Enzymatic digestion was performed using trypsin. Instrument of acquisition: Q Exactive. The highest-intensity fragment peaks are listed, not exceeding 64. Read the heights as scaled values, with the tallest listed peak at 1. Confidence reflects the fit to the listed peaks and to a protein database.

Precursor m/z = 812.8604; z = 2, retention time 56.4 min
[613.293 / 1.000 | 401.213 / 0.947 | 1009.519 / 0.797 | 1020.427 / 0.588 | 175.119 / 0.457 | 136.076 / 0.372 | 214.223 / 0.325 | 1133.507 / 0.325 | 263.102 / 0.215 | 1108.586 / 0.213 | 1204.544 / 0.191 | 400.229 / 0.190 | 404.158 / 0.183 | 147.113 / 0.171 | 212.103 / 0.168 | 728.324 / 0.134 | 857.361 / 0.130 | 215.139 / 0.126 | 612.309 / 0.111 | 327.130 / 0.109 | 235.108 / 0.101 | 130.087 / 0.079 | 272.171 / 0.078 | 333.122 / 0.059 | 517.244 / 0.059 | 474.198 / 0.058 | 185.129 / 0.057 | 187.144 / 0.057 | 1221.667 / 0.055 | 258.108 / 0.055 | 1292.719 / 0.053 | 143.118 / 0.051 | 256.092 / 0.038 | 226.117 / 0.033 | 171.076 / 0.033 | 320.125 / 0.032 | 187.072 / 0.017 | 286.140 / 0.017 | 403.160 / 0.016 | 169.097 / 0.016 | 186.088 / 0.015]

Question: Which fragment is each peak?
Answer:
613.293: y5
401.213: y3
1020.427: y8
175.119: y1
136.076: Y immonium
1133.507: y9
263.102: b2
1204.544: y10
728.324: y6
857.361: y7
235.108: a2
474.198: b5-H2O
185.129: int(AL)
320.125: b3
403.160: b4-H2O

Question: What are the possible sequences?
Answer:
* FDGTALYEDPDPQ[Deamidated]R: high, 98%

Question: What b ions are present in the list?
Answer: b2 and b3.

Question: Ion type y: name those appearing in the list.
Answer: y1, y3, y5, y6, y7, y8, y9 and y10.